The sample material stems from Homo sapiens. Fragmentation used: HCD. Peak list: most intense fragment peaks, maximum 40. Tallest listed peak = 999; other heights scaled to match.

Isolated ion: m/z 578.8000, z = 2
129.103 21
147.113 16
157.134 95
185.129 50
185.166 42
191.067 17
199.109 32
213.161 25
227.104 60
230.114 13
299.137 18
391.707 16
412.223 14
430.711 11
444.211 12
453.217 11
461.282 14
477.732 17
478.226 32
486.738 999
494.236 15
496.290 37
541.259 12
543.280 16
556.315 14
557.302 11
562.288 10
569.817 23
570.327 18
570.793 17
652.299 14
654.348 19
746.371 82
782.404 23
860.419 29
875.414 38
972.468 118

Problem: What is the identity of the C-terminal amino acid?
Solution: D, aspartate.

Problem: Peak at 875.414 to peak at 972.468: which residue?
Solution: A gap of 97.054 fits proline (P), residue mass 97.053.

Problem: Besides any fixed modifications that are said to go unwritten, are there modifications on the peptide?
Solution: No, nothing to report.

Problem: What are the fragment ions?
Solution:
- y2, 191.067
- y7, 746.371
- y8, 875.414
- y9, 972.468
- y9++, 486.738
- y10++, 543.280
- b2, 185.129
- y9-H2O++, 477.732
- y9-NH3++, 478.226
- a2, 157.134
- internal-PE-CO, 199.109
- internal-PE, 227.104
- internal-EGEK, 444.211
- internal-PEGEKI, 654.348

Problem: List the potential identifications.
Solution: AIPEGEKIQGD - 0.99

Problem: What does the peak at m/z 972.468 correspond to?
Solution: m/z 972.468 is y9: the last 9 residues (PEGEKIQGD), charge 1+.

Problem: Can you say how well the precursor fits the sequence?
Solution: By calculation the m/z is 578.7959, which means an error of +7.2 ppm.